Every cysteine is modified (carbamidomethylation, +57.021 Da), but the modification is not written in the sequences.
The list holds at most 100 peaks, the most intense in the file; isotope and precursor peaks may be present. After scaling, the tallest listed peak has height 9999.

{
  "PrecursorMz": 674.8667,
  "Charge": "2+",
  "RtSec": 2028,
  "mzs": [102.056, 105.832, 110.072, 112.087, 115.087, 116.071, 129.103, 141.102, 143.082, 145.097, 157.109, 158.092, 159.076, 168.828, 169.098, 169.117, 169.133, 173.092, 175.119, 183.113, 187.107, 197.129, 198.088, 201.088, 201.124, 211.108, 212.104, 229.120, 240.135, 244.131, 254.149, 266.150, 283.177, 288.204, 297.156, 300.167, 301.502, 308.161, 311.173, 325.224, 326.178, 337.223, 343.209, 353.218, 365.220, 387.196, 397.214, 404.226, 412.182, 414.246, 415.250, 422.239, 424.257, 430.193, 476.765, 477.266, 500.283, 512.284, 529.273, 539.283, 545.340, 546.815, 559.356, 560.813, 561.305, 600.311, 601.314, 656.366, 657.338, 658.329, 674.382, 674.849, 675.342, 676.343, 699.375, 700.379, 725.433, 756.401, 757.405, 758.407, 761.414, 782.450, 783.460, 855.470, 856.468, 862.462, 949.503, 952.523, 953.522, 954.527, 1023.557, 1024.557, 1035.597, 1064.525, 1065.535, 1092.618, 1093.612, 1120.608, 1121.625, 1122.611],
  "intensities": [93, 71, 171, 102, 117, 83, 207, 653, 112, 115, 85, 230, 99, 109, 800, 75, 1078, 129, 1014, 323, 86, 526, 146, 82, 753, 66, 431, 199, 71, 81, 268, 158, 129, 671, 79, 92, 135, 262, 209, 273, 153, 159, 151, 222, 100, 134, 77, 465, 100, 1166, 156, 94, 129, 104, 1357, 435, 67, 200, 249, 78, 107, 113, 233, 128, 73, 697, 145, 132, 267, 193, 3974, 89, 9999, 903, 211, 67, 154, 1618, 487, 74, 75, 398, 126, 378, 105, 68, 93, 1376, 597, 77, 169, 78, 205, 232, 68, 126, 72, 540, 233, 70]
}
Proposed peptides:
* EVPAPVGVADAPAR - 0.99
Mods: none
Calculated mass: 1347.7147 Da
Precursor mass error: +3.1 ppm
Matched intensity: 43%
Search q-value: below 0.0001
From protein: Elongation factor 4 (lepA, A0ABY6I518)
Position in protein: 198-211
Taxon: Streptomyces peucetius
Neutral mass: 1347.719 Da
Order taken from the database: E1-V2, P12-A13
Fragment annotation: 756.401 -> y8; 952.523 -> y10; 476.765 -> y10^2+; 414.246 -> y4; 169.133 -> internal VP-CO; 175.119 -> y1; 169.098 -> internal PA; 201.124 -> a2; 600.311 -> y6; 141.102 -> internal PA-CO; 953.522 -> y10 13C; 1120.608 -> y12; 197.129 -> internal VP; 757.405 -> y8 13C; 477.266 -> y10^2+ 13C; 855.470 -> y9; 254.149 -> internal PVG; 308.161 -> b3-H2O; 529.273 -> y5; 158.092 -> y1-NH3; 353.218 -> internal PVGV; 699.375 -> y7; 512.284 -> y11^2+; 229.120 -> b2; 1023.557 -> y11; 266.150 -> internal PAP; 415.250 -> y4 13C; 343.209 -> y3; 601.314 -> y6 13C; 424.257 -> internal PVGVA; 560.813 -> y12^2+; 856.468 -> y9 13C; 112.087 -> imm. R-NH3; 365.220 -> internal VPAP; 422.239 -> internal PAPVG; 102.056 -> a1; 157.109 -> y1-H2O; 539.283 -> internal PVGVAD; 1024.557 -> y11 13C; 954.527 -> y10 13C2; 758.407 -> y8 13C2; 240.135 -> internal APA; 700.379 -> y7 13C; 211.108 -> b2-H2O

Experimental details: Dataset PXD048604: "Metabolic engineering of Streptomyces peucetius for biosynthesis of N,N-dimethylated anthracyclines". Source organism: Streptomyces peucetius subsp. caesius. The proteins were cleaved with trypsin. The mass spectrometer used was Q Exactive HF, with HCD as the fragmentation method.